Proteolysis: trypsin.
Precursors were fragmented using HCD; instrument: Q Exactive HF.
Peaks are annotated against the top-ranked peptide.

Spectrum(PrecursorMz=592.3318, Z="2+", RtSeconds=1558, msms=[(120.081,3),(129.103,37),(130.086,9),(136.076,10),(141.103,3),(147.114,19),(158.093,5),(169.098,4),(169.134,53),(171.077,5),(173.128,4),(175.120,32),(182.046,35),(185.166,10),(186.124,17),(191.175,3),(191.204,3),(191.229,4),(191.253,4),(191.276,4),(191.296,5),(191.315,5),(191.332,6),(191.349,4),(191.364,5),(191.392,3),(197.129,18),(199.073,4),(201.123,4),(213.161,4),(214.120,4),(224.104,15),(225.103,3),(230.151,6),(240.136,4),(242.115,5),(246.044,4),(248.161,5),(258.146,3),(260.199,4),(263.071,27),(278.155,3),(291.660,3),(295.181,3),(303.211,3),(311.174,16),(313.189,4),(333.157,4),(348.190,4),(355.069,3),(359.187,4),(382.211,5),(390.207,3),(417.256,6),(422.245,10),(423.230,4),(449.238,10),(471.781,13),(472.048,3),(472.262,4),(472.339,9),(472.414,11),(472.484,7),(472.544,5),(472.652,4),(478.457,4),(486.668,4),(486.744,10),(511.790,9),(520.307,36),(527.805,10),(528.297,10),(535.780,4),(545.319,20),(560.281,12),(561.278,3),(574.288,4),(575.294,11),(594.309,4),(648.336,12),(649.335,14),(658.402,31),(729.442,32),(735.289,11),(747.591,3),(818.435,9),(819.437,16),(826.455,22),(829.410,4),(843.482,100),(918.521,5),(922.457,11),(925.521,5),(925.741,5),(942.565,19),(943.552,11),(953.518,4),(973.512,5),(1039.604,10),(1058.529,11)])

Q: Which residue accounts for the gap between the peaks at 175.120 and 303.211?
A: A difference of 128.091 is observed; it matches lysine (K), residue mass 128.095.

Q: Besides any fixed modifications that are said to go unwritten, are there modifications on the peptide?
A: Nope.

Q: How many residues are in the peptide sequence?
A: Its length is 11 residues.

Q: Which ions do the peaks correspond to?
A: 175.12 y_1 +R; 303.21 y_2 +K; 417.26 y_3 +N; 545.32 y_4 +Q; 658.40 y_5 +L; 729.44 y_6 +A; 843.48 y_7 +N; 422.25 y_7^2+; 471.78 y_8^2+ +V; 1039.60 y_9 +P; 520.31 y_9^2+; 242.12 b_3 +GSP; 158.09 y_1-NH3; 528.30 y_4-NH3; 826.46 y_7-NH3; 925.52 y_8-NH3; 511.79 y_9-NH3^2+; 224.10 b_3-H2O; 214.12 a_3; 311.17 internal PVN; 313.19 internal ALQ; 382.21 internal PVNA

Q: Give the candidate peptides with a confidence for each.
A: GSPVNALQNKR
Confidence: 0.99

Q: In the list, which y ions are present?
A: y1, y2, y3, y4, y5, y6, y7, y8 and y9.